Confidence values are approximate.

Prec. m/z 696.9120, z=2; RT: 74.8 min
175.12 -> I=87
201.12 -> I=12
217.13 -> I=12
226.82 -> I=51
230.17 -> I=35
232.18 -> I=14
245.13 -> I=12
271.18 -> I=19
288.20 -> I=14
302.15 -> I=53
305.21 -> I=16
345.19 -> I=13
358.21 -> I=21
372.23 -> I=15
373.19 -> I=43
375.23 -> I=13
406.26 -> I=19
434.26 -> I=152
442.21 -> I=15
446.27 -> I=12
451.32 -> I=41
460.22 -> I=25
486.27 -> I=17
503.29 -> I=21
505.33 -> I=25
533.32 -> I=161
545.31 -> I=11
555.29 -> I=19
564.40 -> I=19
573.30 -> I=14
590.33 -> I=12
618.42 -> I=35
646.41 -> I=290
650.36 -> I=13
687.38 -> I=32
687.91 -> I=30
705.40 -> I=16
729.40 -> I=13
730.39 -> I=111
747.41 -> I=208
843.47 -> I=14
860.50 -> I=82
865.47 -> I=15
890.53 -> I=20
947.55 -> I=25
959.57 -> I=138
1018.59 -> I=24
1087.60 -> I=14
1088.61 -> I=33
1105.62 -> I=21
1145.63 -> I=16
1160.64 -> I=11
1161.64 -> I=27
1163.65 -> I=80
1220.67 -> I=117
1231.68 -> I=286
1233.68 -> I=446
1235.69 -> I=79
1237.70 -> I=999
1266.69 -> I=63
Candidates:
1. (tmtpro)-EVIPFGASLR, 0.99
PTMs: a TMTpro tag on the N-terminus
Theoretical neutral mass: 1391.8097 Da
Matched intensity: 41%
Order not shown by the fragments: none
Ion assignments: 175.12 is y1, 288.20 is y2, 375.23 is y3, 446.27 is y4, 503.29 is y5, 650.36 is y6, 747.41 is y7, 860.50 is y8, 959.57 is y9, 434.26 is b1, 533.32 is b2, 646.41 is b3, 890.53 is b5, 947.55 is b6, 1018.59 is b7, 1105.62 is b8, 271.18 is y2-NH3, 358.21 is y3-NH3, 486.27 is y5-NH3, 729.40 is y7-H2O, 730.39 is y7-NH3, 843.47 is y8-NH3, 1087.60 is b8-H2O, 406.26 is a1, 505.33 is a2, 618.42 is a3, 687.91 is prec-H2O²⁺, 302.15 is internal PFG, 373.19 is internal PFGA, 460.22 is internal PFGAS, 573.30 is internal PFGASL, 305.21 is intact tag

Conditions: Digestion enzyme: trypsin. The instrument was Orbitrap Fusion Lumos.